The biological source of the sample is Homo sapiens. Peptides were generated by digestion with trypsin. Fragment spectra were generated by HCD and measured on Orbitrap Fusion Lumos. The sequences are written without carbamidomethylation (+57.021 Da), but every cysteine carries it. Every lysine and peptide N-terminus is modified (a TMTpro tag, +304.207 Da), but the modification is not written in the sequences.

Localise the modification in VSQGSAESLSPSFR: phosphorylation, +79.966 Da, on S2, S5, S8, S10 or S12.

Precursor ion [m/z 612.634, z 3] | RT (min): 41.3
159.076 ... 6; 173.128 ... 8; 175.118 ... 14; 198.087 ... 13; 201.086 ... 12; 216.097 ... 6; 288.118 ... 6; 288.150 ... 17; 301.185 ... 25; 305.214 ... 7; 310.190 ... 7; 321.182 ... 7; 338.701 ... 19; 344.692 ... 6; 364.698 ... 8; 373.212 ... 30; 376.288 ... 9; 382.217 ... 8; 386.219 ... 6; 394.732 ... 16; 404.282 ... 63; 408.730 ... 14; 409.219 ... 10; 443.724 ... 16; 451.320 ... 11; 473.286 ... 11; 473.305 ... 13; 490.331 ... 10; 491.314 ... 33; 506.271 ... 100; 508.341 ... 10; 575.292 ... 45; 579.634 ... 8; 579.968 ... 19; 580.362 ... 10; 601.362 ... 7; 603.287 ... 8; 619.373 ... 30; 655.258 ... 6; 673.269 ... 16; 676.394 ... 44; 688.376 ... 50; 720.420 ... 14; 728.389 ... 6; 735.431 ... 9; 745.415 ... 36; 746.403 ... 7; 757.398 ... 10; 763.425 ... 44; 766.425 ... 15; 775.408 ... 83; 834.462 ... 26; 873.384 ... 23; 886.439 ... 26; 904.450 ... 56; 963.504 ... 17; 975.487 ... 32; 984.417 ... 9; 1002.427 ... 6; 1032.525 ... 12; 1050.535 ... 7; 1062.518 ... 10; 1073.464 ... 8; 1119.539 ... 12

The modification is located at S10, i.e. VSQGSAESLS[+79.9663]PSFR. Ion(s) y5 at 673.269 and b8 at 1050.535: match for S10, no match for S8. With the modification on S10 there is a fit to y3 at 409.219 and y4 at 506.271; with it on S12 there is not. A fit to b5 at 763.425, b6 at 834.462 and y7 at 873.384 is obtained with S10 and not with S5.

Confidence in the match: 0.99
Assigned peaks:
y1 +R 175.12
y3 +SF 409.22
y4 +P 506.27
y5 +S[+79.9663] 673.27
y7 +SL 873.38
y8 +E 1002.43
y9 +A 1073.46
b1 +V 404.28
b2 +S 491.31
b3 +Q 619.37
b4 +G 676.39
b5 +S 763.43
b6 +A 834.46
b7 +E 963.50
b8 +S 1050.54
y5-H3PO4 575.29
y5-H2O 655.26
y5-H3PO4^2+ 288.15
y6-H3PO4 688.38
y6-H3PO4^2+ 344.69
y7-H3PO4 775.41
y8-H3PO4 904.45
y8-H2O 984.42
y9-H3PO4 975.49
y10-H3PO4 1062.52
y11-H3PO4 1119.54
b2-H2O 473.31
b3-H2O 601.36
b5-H2O 745.42
b5-NH3 746.40
b8-H2O 1032.53
a1 376.29
a5 735.43
precursor-H3PO4^3+ 579.97
int SA 159.08
int SQ-H2O 198.09
int AE 201.09
int SQ 216.10
int SAE 288.12
whole tag 305.21